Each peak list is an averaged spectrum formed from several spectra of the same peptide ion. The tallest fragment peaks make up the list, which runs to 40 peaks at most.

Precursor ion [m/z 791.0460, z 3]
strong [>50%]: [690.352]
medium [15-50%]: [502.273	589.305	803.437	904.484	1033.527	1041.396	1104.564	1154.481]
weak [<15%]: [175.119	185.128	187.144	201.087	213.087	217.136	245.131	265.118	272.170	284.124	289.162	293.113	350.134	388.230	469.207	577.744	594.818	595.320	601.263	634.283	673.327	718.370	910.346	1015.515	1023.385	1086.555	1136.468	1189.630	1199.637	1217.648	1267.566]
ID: YEGFGPN[Deamidated]GSMIIAETLTSNVNR
Match probability: 0.99
Lower-ranked matches: none
Molecular formula: C102H159N27O36S
Calculated mass: 2370.1162 Da
Intensity explained: 86%
Bond coverage: 14 of 21
Peak identities: 175.119 (y1), 185.128 (int. IA), 201.087 (int. AE), 213.087 (int. PN[Deamidated]), 217.136 (int. MI-CO), 245.131 (int. MI), 265.118 (a2), 289.162 (y2), 293.113 (b2), 350.134 (b3), 388.230 (y3), 502.273 (y4), 589.305 (y5), 601.263 (int. PN[Deamidated]GSMI), 673.327 (y6-NH3), 690.352 (y6), 803.437 (y7), 904.484 (y8), 1015.515 (y9-H2O), 1023.385 (b10-H2O), 1033.527 (y9), 1041.396 (b10), 1086.555 (y10-H2O), 1104.564 (y10), 1136.468 (b11-H2O), 1154.481 (b11), 1199.637 (y11-H2O), 1217.648 (y11), 1267.566 (b12)

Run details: The sample comes from Escherichia coli. For these spectra the fragmentation method was HCD.